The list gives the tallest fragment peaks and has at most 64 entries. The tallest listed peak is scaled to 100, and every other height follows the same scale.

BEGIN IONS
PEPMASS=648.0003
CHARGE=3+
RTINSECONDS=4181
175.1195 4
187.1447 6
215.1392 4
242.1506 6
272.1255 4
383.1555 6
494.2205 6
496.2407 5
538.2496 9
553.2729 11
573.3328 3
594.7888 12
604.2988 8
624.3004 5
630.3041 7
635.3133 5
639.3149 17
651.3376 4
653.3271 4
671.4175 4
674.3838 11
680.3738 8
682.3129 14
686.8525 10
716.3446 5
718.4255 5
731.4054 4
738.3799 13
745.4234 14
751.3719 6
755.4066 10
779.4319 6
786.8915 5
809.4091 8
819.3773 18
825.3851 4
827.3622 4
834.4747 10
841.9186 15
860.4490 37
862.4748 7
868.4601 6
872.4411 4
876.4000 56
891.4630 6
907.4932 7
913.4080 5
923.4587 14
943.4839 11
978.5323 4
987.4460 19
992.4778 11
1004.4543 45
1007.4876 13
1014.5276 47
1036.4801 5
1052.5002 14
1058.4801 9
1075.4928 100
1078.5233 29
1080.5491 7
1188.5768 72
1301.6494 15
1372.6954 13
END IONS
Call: LQQAEALLAQGHETYNR, probability 99%
PTMs: none | Calculated mass: 1940.9704 Da | Precursor mass error: +4.4 ppm | Protein's organism: Toxoplasma gondii | Residues the ladder does not order: L1-Q2, T14-N16
Peaks accounted for: y1 175.1195, y4 553.2729, y5 682.3129, y6 819.3773, y7 876.4000, y8 1004.4543, y9 1075.4928, y9(2+) 538.2496, y10 1188.5768, y10(2+) 594.7888, y11 1301.6494, y11(2+) 651.3376, y12 1372.6954, y12(2+) 686.8525, y13(2+) 751.3719, y14(2+) 786.8915, b2 242.1506, y8-NH3(2+) 494.2205, y9-NH3 1058.4801, y15-H2O(2+) 841.9186, b6-NH3 624.3004, internal AEA 272.1255

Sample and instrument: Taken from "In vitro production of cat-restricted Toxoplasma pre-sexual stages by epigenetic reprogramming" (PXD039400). Species in the dataset: Homo sapiens and Toxoplasma gondii RH. The digestion used trypsin. Instrument | Q Exactive HF.